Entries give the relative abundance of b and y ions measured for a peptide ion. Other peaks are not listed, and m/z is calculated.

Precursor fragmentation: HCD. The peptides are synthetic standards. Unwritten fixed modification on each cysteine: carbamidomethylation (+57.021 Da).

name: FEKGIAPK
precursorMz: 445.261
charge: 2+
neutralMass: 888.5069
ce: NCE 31
mz: [147.113, 244.166, 277.118, 307.205, 315.203, 371.727, 405.213, 428.287, 462.235, 485.308, 575.319, 613.403, 646.356, 742.446]
intensity: [280, 999, 270, 210, 300, 70, 30, 20, 100, 460, 110, 719, 420, 210]
assignment: ["y1", "y2", "b2", "y6^2+", "y3", "y7^2+", "b3", "y4", "b4", "y5", "b5", "y6", "b6", "y7"]

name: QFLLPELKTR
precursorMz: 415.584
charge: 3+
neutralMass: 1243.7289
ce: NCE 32
mz: [175.119, 259.176, 276.134, 276.167, 323.698, 372.224, 389.218, 404.262, 428.766, 485.292, 517.346, 646.388, 743.441, 856.525]
intensity: [70, 80, 10, 110, 10, 999, 20, 240, 120, 70, 390, 290, 380, 20]
assignment: ["y1", "y4^2+", "b2", "y2", "y5^2+", "y6^2+", "b3", "y3", "y7^2+", "b8^2+", "y4", "y5", "y6", "y7"]

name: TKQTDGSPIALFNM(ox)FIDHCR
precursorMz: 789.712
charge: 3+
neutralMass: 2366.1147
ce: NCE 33
mz: [175.119, 230.150, 236.608, 335.150, 358.208, 408.198, 424.198, 472.209, 554.737, 574.283, 587.235, 628.271, 684.813, 700.320, 718.337, 720.332, 825.400, 847.388, 897.427, 954.940, 999.511, 1005.464, 1108.466, 1112.595, 1255.535, 1368.619]
intensity: [489, 723, 64, 319, 468, 255, 64, 999, 85, 213, 786, 64, 64, 638, 255, 255, 510, 468, 106, 106, 276, 106, 404, 106, 361, 85]
assignment: ["y1", "b2", "y3^2+", "y2", "b3", "b8^2+", "y6^2+", "y3", "y8^2+", "b5", "y4", "y9^2+", "y10^2+", "y5", "b7", "y11^2+", "y13^2+", "y6", "y15^2+", "y16^2+", "b10", "y17^2+", "y8", "b11", "y9", "y10"]

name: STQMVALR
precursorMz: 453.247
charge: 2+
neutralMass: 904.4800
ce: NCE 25
mz: [175.119, 189.087, 229.658, 288.203, 317.146, 359.240, 409.731, 448.186, 458.309, 589.349, 717.408]
intensity: [110, 290, 50, 110, 150, 380, 70, 70, 559, 999, 919]
assignment: ["y1", "b2", "y4^2+", "y2", "b3", "y3", "y7^2+", "b4", "y4", "y5", "y6"]

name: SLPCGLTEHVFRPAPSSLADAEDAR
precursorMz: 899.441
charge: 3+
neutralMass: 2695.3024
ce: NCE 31
mz: [175.119, 201.123, 246.156, 361.183, 561.263, 728.363, 729.360, 801.897, 851.431, 919.961, 975.499, 984.482, 1034.475, 1035.006, 1091.548, 1120.059, 1131.528, 1200.074, 1202.565, 1248.600, 1299.618]
intensity: [163, 127, 999, 54, 400, 145, 73, 200, 182, 382, 54, 254, 54, 400, 127, 581, 163, 363, 54, 527, 145]
assignment: ["y1", "b2", "y2", "y3", "y5", "y14^2+", "b7", "y15^2+", "y16^2+", "y17^2+", "b18^2+", "y18^2+", "y10", "y19^2+", "y20^2+", "y21^2+", "y11", "y22^2+", "y12", "y23^2+", "y13"]

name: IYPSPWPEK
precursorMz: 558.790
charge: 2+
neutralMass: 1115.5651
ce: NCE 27
mz: [147.113, 277.155, 328.674, 372.190, 373.208, 374.207, 420.716, 502.248, 558.292, 559.287, 656.340, 743.372, 744.372, 840.425, 841.424, 1003.488]
intensity: [20, 220, 60, 20, 170, 10, 709, 70, 200, 230, 340, 120, 40, 999, 350, 30]
assignment: ["y1", "b2", "y5^2+", "y6^2+", "y3", "b3", "y7^2+", "y8^2+", "b5", "y4", "y5", "y6", "b6", "y7", "b7", "y8"]

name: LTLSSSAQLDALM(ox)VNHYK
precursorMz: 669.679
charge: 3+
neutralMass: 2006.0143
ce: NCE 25
mz: [215.139, 310.176, 415.255, 447.235, 561.278, 660.346, 709.858, 753.375, 796.891, 807.382, 840.406, 896.949, 920.466, 947.472, 991.503, 1106.530, 1219.614, 1347.673]
intensity: [404, 56, 34, 34, 56, 22, 90, 135, 359, 56, 853, 999, 34, 281, 45, 112, 67, 22]
assignment: ["b2", "y2", "b4", "y3", "y4", "y5", "y12^2+", "y13^2+", "y14^2+", "y6", "y15^2+", "y16^2+", "y7", "y17^2+", "y8", "y9", "y10", "y11"]

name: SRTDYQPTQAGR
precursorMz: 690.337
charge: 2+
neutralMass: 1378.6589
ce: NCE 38
mz: [175.119, 232.140, 244.140, 303.178, 345.188, 376.172, 424.698, 431.236, 460.215, 475.222, 532.284, 574.770, 623.278, 629.337, 646.821, 751.337, 757.395, 848.390, 920.458, 949.437, 1035.485, 1077.496, 1136.533, 1148.533, 1205.555]
intensity: [320, 90, 170, 130, 60, 60, 10, 70, 929, 40, 70, 10, 190, 999, 50, 649, 240, 20, 829, 90, 190, 100, 320, 40, 80]
assignment: ["y1", "y2", "b2", "y3", "b3", "b6^2+", "b7^2+", "y4", "b4", "b8^2+", "y5", "b10^2+", "b5", "y6", "y11^2+", "b6", "y7", "b7", "y8", "b8", "y9", "b9", "y10", "b10", "b11"]

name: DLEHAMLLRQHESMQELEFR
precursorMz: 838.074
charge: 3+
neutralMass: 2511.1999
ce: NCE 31
mz: [175.119, 229.118, 322.187, 495.220, 540.287, 564.314, 566.257, 604.316, 653.298, 672.846, 693.357, 697.297, 717.328, 737.367, 780.883, 795.378, 810.381, 821.415, 846.403, 851.920, 908.462, 910.433, 952.456, 973.982, 974.954, 1009.501, 1031.496, 1039.488, 1078.030, 1096.017, 1142.552, 1168.530, 1169.551, 1305.589]
intensity: [120, 130, 290, 180, 30, 60, 170, 20, 50, 70, 50, 80, 20, 140, 40, 140, 40, 70, 20, 200, 270, 50, 50, 619, 260, 999, 20, 200, 350, 100, 190, 110, 50, 40]
assignment: ["y1", "b2", "y2", "b4", "b9^2+", "y4", "b5", "b10^2+", "y10^2+", "b11^2+", "y5", "b6", "y11^2+", "b12^2+", "b13^2+", "y12^2+", "b7", "y6", "b14^2+", "y13^2+", "y14^2+", "b15^2+", "y7", "y15^2+", "b16^2+", "y16^2+", "b17^2+", "y8", "y17^2+", "b18^2+", "y18^2+", "y9", "b19^2+", "y10"]